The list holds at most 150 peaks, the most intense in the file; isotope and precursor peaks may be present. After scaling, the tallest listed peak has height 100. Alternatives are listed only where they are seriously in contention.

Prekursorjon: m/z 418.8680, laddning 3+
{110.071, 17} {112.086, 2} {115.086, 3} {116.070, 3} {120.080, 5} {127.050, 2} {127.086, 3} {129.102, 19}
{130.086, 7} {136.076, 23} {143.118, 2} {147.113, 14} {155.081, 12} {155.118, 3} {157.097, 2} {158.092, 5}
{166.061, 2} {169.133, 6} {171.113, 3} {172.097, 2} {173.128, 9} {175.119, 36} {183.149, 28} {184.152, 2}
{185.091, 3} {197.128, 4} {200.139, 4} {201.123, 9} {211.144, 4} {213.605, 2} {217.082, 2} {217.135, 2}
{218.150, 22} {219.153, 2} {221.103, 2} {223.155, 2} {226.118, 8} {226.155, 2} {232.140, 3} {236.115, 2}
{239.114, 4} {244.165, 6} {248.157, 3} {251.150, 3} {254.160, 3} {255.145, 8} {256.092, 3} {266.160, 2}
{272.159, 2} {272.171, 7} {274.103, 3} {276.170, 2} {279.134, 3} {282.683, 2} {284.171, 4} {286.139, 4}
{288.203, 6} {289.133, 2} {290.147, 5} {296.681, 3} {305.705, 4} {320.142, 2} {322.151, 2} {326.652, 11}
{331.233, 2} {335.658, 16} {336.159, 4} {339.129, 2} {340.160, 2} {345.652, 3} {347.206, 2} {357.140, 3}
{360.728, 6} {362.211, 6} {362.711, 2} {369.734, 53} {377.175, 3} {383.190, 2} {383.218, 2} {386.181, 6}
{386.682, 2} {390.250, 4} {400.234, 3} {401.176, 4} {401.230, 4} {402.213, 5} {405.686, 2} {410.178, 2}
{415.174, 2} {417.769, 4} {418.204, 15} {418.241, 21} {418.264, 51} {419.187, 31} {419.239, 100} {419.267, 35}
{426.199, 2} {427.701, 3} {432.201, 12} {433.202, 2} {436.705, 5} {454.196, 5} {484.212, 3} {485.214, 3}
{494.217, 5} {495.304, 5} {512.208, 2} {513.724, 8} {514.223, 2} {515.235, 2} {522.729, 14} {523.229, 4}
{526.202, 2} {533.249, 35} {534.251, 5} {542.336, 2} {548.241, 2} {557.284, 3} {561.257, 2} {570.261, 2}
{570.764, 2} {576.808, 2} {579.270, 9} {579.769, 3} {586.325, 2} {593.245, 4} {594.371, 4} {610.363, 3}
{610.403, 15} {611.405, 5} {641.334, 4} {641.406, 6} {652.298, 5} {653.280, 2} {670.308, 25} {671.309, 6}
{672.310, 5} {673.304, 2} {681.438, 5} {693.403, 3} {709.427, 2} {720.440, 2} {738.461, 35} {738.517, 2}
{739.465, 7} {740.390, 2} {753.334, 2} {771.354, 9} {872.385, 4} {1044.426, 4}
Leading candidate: PLGDTTHTC[+57.0215]PR - 0.99
Modifications: carbamidomethylation on C9; Elemental formula: C51H83N17O18S; Theoretical neutral mass: 1253.5823 Da; Bond coverage: 10 of 10; Protein's organism: Homo sapiens; Measured neutral mass: 1253.582 Da
Interpreted peaks: imm H at 110.07 | imm R-NH3 at 112.09 | y1-NH3 at 158.09 | y1 at 175.12 | a2 at 183.15 | a2 M+1 at 184.15 | b2 at 211.14 | y2-H2O at 254.16 | y2-NH3 at 255.15 | internal-GDT-H2O at 256.09 | y2 at 272.17 | internal-GDT at 274.10 | internal-LGD at 286.14 | internal-TTH-H2O at 322.15 | y5-H2O^2 at 326.65 | y5^2 at 335.66 | y5^2 M+1 at 336.16 | internal-TTH at 340.16 | y6-H2O^2 at 377.18 | b4 at 383.19 | y6^2 at 386.18 | y6^2 M+1 at 386.68 | y3-NH3 at 415.17 | y7-H2O^2 at 427.70 | y3 at 432.20 | y3 M+1 at 433.20 | y7^2 at 436.71 | y8-H2O^2 at 485.21 | y8^2 at 494.22 | y9-H2O^2 at 513.72 | y9-H2O^2 M+1 at 514.22 | y4-H2O at 515.24 | y9^2 at 522.73 | y9^2 M+1 at 523.23 | y4 at 533.25 | y4 M+1 at 534.25 | y10-H2O^2 at 570.26 | y10-H2O^2 M+1 at 570.76 | y10^2 at 579.27 | y10^2 M+1 at 579.77 | y5-H2O at 652.30 | y5-NH3 at 653.28 | y5 at 670.31 | y5 M+1 at 671.31 | y5 M+2 at 672.31 | y6 at 771.35

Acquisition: Organism of origin: Homo sapiens. Sample details: clinical group: histologically normal; time: adult; material: ovary; extract: basic reversed-phase peptide fractionation; method: basic reversed-phase fractionation, LTQ Orbitrap Elite; fraction: 21. The peptide ions were fragmented by HCD.